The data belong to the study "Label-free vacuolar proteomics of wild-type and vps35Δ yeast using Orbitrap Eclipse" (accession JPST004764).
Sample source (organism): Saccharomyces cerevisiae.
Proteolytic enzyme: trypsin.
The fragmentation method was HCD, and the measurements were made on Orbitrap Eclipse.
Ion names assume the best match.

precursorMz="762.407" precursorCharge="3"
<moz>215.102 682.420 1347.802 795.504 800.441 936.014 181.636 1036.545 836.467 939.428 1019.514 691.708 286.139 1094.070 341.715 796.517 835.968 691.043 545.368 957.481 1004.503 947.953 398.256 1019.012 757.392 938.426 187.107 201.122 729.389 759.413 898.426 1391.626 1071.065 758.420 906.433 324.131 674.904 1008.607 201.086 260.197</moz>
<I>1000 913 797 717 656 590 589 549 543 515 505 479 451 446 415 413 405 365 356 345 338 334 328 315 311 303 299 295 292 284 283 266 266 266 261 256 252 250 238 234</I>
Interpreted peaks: 187.107 -> a2; 201.086 -> int(AE); 201.122 -> int(SI); 215.102 -> b2; 260.197 -> y2; 286.139 -> b3; 324.131 -> int(AHD); 341.715 -> y6²⁺; 398.256 -> y7²⁺; 545.368 -> y5; 682.420 -> y6; 691.043 -> y19³⁺; 795.504 -> y7; 800.441 -> y14²⁺; 835.968 -> y15²⁺; 836.467 -> y15²⁺ isotope; 906.433 -> b17²⁺; 936.014 -> y17²⁺; 938.426 -> b9; 947.953 -> b18-H2O²⁺; 1004.503 -> b19-H2O²⁺; 1008.607 -> y9; 1347.802 -> y12; 1391.626 -> b13
First choice: VDAESIAHDPLENVLHATIIK
P(correct): 99%
Elemental formula: C101H165N27O33
Intensity explained: 63%
Source protein: Glucosidase 2 subunit alpha (ROT2, P38138)
Species: Saccharomyces cerevisiae